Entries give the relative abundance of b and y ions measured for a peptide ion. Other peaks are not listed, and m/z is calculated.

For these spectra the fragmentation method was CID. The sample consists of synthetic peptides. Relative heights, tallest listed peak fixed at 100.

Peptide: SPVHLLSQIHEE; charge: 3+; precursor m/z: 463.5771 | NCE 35
• 148.060 → 4 (y1)
• 185.092 → 9 (b2)
• 264.127 → 3 (y4²⁺)
• 267.655 → 7 (b5²⁺)
• 277.103 → 4 (y2)
• 284.160 → 3 (b3)
• 324.197 → 61 (b6²⁺)
• 328.156 → 7 (y5²⁺)
• 367.713 → 27 (b7²⁺)
• 371.672 → 30 (y6²⁺)
• 414.162 → 34 (y3)
• 421.219 → 18 (b4)
• 431.743 → 13 (b8²⁺)
• 484.756 → 6 (y8²⁺)
• 488.285 → 4 (b9²⁺)
• 527.246 → 61 (y4)
• 534.303 → 36 (b5)
• 553.285 → 13 (y9²⁺)
• 556.814 → 13 (b10²⁺)
• 602.820 → 67 (y10²⁺)
• 621.336 → 19 (b11²⁺)
• 647.388 → 25 (b6)
• 651.346 → 28 (y11²⁺)
• 655.305 → 27 (y5)
• 734.420 → 4 (b7)
• 742.337 → 100 (y6)
• 855.421 → 7 (y7)
• 862.478 → 4 (b8)
• 968.505 → 4 (y8)

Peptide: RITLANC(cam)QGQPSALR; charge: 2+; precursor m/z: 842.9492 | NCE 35
• 270.192 → 5 (b2)
• 288.203 → 4 (y2)
• 359.240 → 5 (y3)
• 364.706 → 7 (y7²⁺)
• 371.240 → 5 (b3)
• 415.221 → 4 (b7²⁺)
• 446.272 → 5 (y4)
• 479.250 → 4 (b8²⁺)
• 484.324 → 14 (b4)
• 507.761 → 4 (b9²⁺)
• 508.751 → 9 (y9²⁺)
• 543.325 → 28 (y5)
• 555.361 → 21 (b5)
• 565.772 → 5 (y10²⁺)
• 571.790 → 7 (b10²⁺)
• 601.291 → 4 (y11²⁺)
• 620.317 → 5 (b11²⁺)
• 657.833 → 11 (y12²⁺)
• 663.833 → 7 (b12²⁺)
• 669.404 → 19 (b6)
• 671.383 → 14 (y6)
• 699.351 → 7 (b13²⁺)
• 708.357 → 7 (y13²⁺)
• 728.405 → 26 (y7)
• 755.893 → 11 (b14²⁺)
• 764.899 → 12 (y14²⁺)
• 829.435 → 16 (b7)
• 856.464 → 11 (y8)
• 957.493 → 25 (b8)
• 1014.515 → 16 (b9)
• 1016.494 → 18 (y9)
• 1130.537 → 14 (y10)
• 1142.573 → 100 (b10)
• 1201.574 → 16 (y11)
• 1314.658 → 11 (y12)
• 1326.658 → 7 (b12)
• 1397.695 → 14 (b13)
• 1415.706 → 26 (y13)
• 1510.779 → 35 (b14)
• 1528.790 → 25 (y14)

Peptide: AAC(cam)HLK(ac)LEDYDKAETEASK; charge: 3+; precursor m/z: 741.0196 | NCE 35
• 234.145 → 3 (y2)
• 277.131 → 1 (b5²⁺)
• 303.112 → 4 (b3)
• 305.182 → 9 (y3)
• 418.726 → 2 (b7²⁺)
• 432.227 → 16 (y8²⁺)
• 434.225 → 3 (y4)
• 440.171 → 7 (b4)
• 483.247 → 2 (b8²⁺)
• 489.741 → 4 (y9²⁺)
• 535.272 → 18 (y5)
• 540.761 → 4 (b9²⁺)
• 553.255 → 17 (b5)
• 571.272 → 36 (y10²⁺)
• 622.292 → 4 (b10²⁺)
• 628.786 → 20 (y11²⁺)
• 664.315 → 13 (y6)
• 679.806 → 3 (b11²⁺)
• 693.307 → 60 (y12²⁺)
• 723.361 → 100 (b6)
• 735.352 → 21 (y7)
• 749.849 → 2 (y13²⁺)
• 779.372 → 7 (b13²⁺)
• 834.902 → 36 (y14²⁺)
• 836.445 → 22 (b7)
• 843.893 → 13 (b14²⁺)
• 863.447 → 11 (y8)
• 891.444 → 33 (y15²⁺)
• 894.417 → 3 (b15²⁺)
• 958.938 → 14 (b16²⁺)
• 959.973 → 42 (y16²⁺)
• 965.487 → 17 (b8)
• 978.474 → 9 (y9)
• 994.457 → 8 (b17²⁺)
• 1037.973 → 7 (b18²⁺)
• 1039.989 → 9 (y17²⁺)
• 1080.514 → 26 (b9)
• 1141.537 → 3 (y10)
• 1243.578 → 6 (b10)
• 1256.564 → 3 (y11)
• 1358.604 → 13 (b11)
• 1385.607 → 2 (y12)
• 1498.691 → 1 (y13)

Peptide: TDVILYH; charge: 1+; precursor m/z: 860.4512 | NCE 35
• 316.150 → 18 (b3)
• 319.140 → 62 (y2)
• 429.234 → 42 (b4)
• 432.224 → 48 (y3)
• 542.318 → 67 (b5)
• 545.308 → 23 (y4)
• 644.377 → 85 (y5)
• 705.382 → 100 (b6)
• 759.404 → 2 (y6)

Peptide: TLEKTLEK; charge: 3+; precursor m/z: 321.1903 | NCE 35
• 147.113 → 2 (y1)
• 215.139 → 24 (b2)
• 236.642 → 5 (b4²⁺)
• 245.647 → 2 (y4²⁺)
• 276.155 → 2 (y2)
• 309.695 → 7 (y5²⁺)
• 344.182 → 2 (b3)
• 374.216 → 100 (y6²⁺)
• 389.239 → 3 (y3)
• 408.229 → 2 (b7²⁺)
• 430.758 → 43 (y7²⁺)
• 472.277 → 2 (b4)
• 490.287 → 3 (y4)

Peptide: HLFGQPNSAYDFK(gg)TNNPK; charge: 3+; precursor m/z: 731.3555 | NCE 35
• 244.166 → 18 (y2)
• 251.150 → 44 (b2)
• 358.208 → 12 (y3)
• 397.701 → 3 (b7²⁺)
• 398.219 → 11 (b3)
• 408.222 → 15 (y6²⁺)
• 441.217 → 17 (b8²⁺)
• 455.240 → 7 (b4)
• 472.251 → 27 (y4)
• 476.735 → 3 (b9²⁺)
• 481.756 → 60 (y7²⁺)
• 539.270 → 24 (y8²⁺)
• 558.267 → 7 (b10²⁺)
• 573.299 → 81 (y5)
• 583.299 → 93 (b5)
• 615.781 → 6 (b11²⁺)
• 620.801 → 40 (y9²⁺)
• 656.320 → 9 (y10²⁺)
• 680.352 → 8 (b6)
• 689.315 → 11 (b12²⁺)
• 699.836 → 18 (y11²⁺)
• 756.857 → 1 (y12²⁺)
• 794.394 → 15 (b7)
• 805.384 → 60 (y13²⁺)
• 810.384 → 22 (b13²⁺)
• 815.437 → 45 (y6)
• 860.908 → 15 (b14²⁺)
• 869.413 → 4 (y14²⁺)
• 881.426 → 15 (b8)
• 897.924 → 49 (y15²⁺)
• 917.929 → 7 (b15²⁺)
• 952.464 → 52 (b9)
• 962.505 → 50 (y7)
• 971.458 → 100 (y16²⁺)
• 974.950 → 30 (b16²⁺)
• 1023.477 → 2 (b17²⁺)
• 1028.000 → 19 (y17²⁺)
• 1077.532 → 50 (y8)
• 1115.527 → 22 (b10)
• 1230.554 → 27 (b11)
• 1240.596 → 28 (y9)
• 1311.633 → 6 (y10)
• 1377.622 → 8 (b12)
• 1398.665 → 5 (y11)
• 1609.760 → 3 (y13)

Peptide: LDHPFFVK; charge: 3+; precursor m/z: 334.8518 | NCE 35
• 147.113 → 3 (y1)
• 183.592 → 2 (b3²⁺)
• 305.653 → 1 (b5²⁺)
• 319.189 → 59 (y5²⁺)
• 366.177 → 14 (b3)
• 379.187 → 2 (b6²⁺)
• 387.719 → 7 (y6²⁺)
• 393.250 → 7 (y3)
• 428.721 → 2 (b7²⁺)
• 445.232 → 100 (y7²⁺)
• 540.318 → 1 (y4)
• 637.371 → 7 (y5)